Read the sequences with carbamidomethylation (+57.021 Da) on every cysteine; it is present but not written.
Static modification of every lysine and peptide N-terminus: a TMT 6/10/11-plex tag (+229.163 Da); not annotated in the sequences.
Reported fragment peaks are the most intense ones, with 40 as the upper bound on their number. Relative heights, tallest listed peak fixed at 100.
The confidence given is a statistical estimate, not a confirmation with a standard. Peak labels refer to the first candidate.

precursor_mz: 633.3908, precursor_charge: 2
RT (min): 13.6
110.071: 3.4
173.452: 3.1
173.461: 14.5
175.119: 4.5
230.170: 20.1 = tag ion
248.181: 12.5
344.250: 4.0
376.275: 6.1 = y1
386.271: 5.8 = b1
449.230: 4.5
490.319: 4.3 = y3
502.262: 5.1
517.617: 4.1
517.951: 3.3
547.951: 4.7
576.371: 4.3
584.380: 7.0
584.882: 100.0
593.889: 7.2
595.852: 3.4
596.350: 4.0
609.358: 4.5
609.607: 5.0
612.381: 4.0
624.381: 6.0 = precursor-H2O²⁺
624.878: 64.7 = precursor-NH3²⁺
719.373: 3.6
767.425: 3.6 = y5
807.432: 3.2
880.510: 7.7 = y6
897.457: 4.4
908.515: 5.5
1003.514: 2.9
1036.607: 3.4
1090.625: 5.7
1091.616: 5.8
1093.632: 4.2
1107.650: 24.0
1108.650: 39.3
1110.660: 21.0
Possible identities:
  RLNYGGK	95%
PTMs: only the fixed ones; Precursor mass error: +1.0 ppm; Intensity explained: 27%; Bond coverage: 4 of 6; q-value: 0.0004; Protein: Semenogelin-2 (SEMG2, Q02383); Residues: 477-483; Organism: Homo sapiens; Residues the ladder does not order: N3-Y4

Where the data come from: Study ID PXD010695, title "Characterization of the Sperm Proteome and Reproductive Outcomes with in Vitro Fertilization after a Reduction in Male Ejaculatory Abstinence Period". In terms of species, the sample is from Homo sapiens. Sample details: material: sperm from semen; clinical group: normal. Peptides were generated by digestion with trypsin. Acquisition details: instrument Orbitrap Fusion, fragmentation HCD.